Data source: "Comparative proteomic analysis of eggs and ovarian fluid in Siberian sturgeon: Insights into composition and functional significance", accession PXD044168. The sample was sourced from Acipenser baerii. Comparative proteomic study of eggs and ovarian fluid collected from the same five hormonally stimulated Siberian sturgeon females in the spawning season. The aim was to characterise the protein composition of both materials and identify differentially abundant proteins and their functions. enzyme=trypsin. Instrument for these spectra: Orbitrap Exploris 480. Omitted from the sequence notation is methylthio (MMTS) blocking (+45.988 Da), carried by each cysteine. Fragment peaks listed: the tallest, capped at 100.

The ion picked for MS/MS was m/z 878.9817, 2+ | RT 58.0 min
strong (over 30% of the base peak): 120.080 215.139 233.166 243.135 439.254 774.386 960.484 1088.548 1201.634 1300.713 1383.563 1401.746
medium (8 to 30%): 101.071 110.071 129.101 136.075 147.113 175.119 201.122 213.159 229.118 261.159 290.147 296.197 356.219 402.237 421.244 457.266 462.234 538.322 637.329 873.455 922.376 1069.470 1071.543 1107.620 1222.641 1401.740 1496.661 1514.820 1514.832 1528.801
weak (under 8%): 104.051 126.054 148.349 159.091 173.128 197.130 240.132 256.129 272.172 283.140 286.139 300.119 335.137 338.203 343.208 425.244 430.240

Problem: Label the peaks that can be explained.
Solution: [(1201.634, "y_11"), (960.484, "y_9"), (215.139, "a_2"), (1088.548, "y_10"), (439.254, "b_4-18"), (774.386, "y_7"), (243.135, "b_2"), (1401.746, "y_13"), (1300.713, "y_12"), (120.080, "imm F"), (538.322, "b_5-18"), (129.101, "y_1-18"), (1514.832, "y_14"), (213.159, "int(VL)"), (873.455, "y_8"), (457.266, "b_4"), (147.113, "y_1"), (110.071, "imm H"), (637.329, "y_6"), (101.071, "imm Q"), (201.122, "int(TV)"), (356.219, "b_3"), (338.203, "b_3-18"), (173.128, "int(TV-28)")]

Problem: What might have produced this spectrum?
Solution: EILTVLQSVHQASGFK
Confidence: 99%